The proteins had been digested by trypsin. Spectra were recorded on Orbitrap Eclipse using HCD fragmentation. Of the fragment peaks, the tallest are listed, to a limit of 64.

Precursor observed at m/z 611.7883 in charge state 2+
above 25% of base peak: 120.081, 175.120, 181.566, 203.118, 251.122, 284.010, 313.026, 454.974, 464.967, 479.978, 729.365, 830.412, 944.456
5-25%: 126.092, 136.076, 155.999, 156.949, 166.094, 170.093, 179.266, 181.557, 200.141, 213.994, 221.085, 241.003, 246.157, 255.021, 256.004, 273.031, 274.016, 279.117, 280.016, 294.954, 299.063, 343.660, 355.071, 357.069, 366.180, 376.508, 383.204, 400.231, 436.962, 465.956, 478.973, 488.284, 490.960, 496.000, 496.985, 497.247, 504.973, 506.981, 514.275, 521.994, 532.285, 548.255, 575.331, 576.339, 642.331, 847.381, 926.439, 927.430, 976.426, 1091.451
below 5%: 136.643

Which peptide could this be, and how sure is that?
FMNTSQNPQR
Conf.: 0.99
Also possible: none found

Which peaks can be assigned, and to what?
120.081 immonium F
175.120 y1
251.122 a2
279.117 b2
383.204 y3-NH3
400.231 y3
497.247 y4-NH3
514.275 y4
642.331 y5
729.365 y6
830.412 y7
926.439 y8-H2O
927.430 y8-NH3
944.456 y8

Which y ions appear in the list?
y1, y3, y4, y5, y6, y7 and y8.

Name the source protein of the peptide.
Pre-mRNA-splicing helicase BRR2 (BRR2, P32639), residues 33 to 42.

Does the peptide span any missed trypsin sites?
No.

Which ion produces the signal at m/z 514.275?
m/z 514.275 represents y4, namely the last 4 residues (NPQR), charge 1+.